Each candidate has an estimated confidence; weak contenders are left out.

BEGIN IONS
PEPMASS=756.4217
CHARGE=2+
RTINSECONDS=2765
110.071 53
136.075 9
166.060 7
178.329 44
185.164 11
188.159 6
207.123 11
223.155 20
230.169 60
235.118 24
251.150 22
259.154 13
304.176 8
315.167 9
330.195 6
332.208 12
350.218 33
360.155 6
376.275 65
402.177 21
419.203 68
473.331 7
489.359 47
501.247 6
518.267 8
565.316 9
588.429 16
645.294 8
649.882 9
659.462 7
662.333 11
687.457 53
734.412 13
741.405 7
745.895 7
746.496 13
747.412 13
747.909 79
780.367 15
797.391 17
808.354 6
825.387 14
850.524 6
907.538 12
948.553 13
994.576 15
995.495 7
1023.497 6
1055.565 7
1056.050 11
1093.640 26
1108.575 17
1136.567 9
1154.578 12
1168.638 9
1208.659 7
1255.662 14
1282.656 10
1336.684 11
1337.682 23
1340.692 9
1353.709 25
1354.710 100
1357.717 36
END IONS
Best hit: RFDVSGYPTLK(tmt)
Match confidence: 50%
Also possible: RFDVSGYPTIK(tmt) [50%]
Leucine and isoleucine cannot be told apart here.
Measured neutral mass: 1510.829 Da
Explained peaks, assuming the first:
  747.909 p-NH3 2+
  419.203 b3
  376.275 y1
  230.169 whole tag
  687.457 y4
  489.359 y2
  1093.640 y8
  402.177 b3-NH3
  1108.575 a10
  797.391 a7
  994.576 y7
  825.387 b7
  747.412 p-H2O 2+
  907.538 y6
  662.333 b6
  1136.567 b10
  136.075 Y immonium
  645.294 b6-NH3
  518.267 b4
  304.176 b2
  995.495 a9
  1208.659 y9
  850.524 y5
  501.247 b4-NH3
  808.354 b7-NH3
  1023.497 b9

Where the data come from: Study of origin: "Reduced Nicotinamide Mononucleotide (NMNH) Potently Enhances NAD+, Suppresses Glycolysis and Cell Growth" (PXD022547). Taxon: Homo sapiens. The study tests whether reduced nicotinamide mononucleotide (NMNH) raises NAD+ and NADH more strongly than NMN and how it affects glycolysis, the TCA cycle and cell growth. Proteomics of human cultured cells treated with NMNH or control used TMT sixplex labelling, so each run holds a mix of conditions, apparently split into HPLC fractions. The sample: material: cultured cells. The protease used was trypsin. MS2 spectra: HCD, acquired on Orbitrap Fusion Lumos.